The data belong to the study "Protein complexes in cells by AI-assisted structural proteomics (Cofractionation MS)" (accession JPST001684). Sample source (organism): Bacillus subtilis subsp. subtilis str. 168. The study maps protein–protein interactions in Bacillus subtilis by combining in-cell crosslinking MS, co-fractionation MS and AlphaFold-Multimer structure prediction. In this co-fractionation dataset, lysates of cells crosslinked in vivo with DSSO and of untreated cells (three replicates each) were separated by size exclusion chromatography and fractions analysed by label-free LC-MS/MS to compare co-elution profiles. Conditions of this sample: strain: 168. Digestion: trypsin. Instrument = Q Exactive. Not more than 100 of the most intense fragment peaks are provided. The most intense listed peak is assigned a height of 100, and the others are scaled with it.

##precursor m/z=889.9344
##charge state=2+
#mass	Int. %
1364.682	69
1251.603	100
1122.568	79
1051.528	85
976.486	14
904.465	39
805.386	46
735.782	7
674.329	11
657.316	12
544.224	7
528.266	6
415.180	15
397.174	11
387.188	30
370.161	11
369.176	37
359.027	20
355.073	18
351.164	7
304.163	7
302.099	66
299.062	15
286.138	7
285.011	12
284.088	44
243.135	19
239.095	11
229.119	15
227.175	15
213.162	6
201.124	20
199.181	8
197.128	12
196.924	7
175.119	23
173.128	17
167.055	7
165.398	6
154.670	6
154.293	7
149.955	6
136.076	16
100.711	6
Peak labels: [(175.119, "y1+"), (304.163, "y2+"), (805.386, "y6+"), (904.465, "y7+"), (1051.528, "y8+"), (1122.568, "y9+"), (1251.603, "y10+"), (1364.682, "y11+"), (302.099, "b3+"), (415.180, "b4+"), (528.266, "b5+"), (657.316, "b6+"), (674.329, "y11-NH3++"), (284.088, "b3-H2O+"), (397.174, "b4-H2O+"), (387.188, "a4+"), (199.181, "internal-IL-CO"), (201.124, "internal-DI-CO"), (227.175, "internal-IL"), (229.119, "internal-DI"), (243.135, "internal-LE"), (286.138, "internal-GDI")]
Candidate: EGDILEAFVMQEIER - 99%
Chemical formula: C77H123N19O27S
Precursor mass error: -0.8 ppm
Share of listed intensity explained: 74%
Backbone bonds with an ion: 9 of 14
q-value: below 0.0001
From protein: Translation initiation factor IF-2 (infB, P17889)
Species: Bacillus subtilis
Order not shown by the fragments: E1-D3, M10-I13